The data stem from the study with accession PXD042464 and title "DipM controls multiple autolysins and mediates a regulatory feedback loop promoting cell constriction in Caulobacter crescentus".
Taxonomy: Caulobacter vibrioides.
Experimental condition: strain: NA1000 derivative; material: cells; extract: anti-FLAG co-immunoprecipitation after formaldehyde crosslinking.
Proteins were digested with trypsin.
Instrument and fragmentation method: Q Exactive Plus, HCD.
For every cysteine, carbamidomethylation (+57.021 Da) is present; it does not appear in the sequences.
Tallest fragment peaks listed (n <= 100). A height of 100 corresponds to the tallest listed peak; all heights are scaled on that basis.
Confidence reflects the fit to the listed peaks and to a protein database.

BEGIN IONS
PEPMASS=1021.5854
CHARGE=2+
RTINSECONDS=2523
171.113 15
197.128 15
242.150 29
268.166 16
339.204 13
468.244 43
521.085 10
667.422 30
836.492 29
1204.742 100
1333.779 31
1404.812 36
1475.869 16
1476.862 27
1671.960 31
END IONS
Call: AVAEPVAAEPVLVEPVKAPR
Est. probability: 90%
Modifications: none
Calculated mass: 2041.1572 Da
Precursor mass error: -0.5 ppm
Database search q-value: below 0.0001
Explained peaks:
1204.742,y11+
468.244,b5+
1404.812,y13+
1333.779,y12+
1671.960,y16+
667.422,y6+
242.150,b3+
836.492,y16++
1476.862,y14+ isotope
268.166,int(PVA)
1475.869,y14+
197.128,int(PV)
171.113,b2+
339.204,int(PVAA)